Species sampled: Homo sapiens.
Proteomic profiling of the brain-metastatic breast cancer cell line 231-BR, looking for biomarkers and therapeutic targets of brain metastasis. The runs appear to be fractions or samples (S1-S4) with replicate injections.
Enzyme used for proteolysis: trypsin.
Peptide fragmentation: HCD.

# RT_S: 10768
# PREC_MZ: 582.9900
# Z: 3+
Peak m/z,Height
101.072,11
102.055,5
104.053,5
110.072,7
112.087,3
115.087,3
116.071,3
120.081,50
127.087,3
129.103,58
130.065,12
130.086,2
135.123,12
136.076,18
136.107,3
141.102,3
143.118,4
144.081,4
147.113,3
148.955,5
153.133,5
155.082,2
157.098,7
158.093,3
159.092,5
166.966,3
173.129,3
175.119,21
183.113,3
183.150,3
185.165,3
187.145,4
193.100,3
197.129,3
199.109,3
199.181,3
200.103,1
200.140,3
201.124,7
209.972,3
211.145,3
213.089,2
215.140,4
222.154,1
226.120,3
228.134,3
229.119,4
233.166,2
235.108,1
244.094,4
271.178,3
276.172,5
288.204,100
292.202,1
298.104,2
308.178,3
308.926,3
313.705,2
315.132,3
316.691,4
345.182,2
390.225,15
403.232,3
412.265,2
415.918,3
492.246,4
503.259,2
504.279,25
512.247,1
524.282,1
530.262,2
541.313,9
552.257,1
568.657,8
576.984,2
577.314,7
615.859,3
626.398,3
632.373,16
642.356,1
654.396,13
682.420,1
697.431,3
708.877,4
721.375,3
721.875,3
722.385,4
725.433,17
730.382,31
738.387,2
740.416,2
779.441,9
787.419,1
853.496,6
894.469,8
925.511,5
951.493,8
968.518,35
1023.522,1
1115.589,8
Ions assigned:
175.119	y1+ +R
288.204	y2+ +L
403.232	y3+ +D
504.279	y4+ +T
632.373	y5+ +K
316.691	y5++
779.441	y6+ +F
390.225	y6++
894.469	y7+ +D
157.098	b1+ +[Carbamyl]-L
412.265	b3+ +VR
541.313	b4+ +E
654.396	b5+ +I
725.433	b6+ +A
853.496	b7+ +Q
968.518	b8+ +D
1115.589	b9+ +F
730.382	b12++ +KTD
158.093	y1-NH3+
271.178	y2-NH3+
308.178	y5-NH3++
503.259	y8-NH3++
787.419	y13-NH3++
524.282	b4-NH3+
951.493	b8-NH3+
721.375	b12-H2O++
721.875	b12-NH3++
129.103	a1+
626.398	a5+
576.984	prec-H2O+++
577.314	prec-NH3+++
200.103	internal AQ
201.124	internal DL-CO
229.119	internal DL
244.094	internal QD
276.172	internal FK
315.132	internal AQD
492.246	internal DFKT
101.072	Q immonium
102.055	E immonium
112.087	R-NH3 immonium
120.081	F immonium
Rank 1: [Carbamyl]-LVREIAQDFKTDLR - firm
Modifications: carbamylation on the N-terminus; Molecular formula: C76H127N23O24; Mass error: +3.3 ppm; Matched intensity: 72%; Bonds covered: 12 of 13; Measured neutral mass: 1745.948 Da; Residues the ladder does not order: V2-R3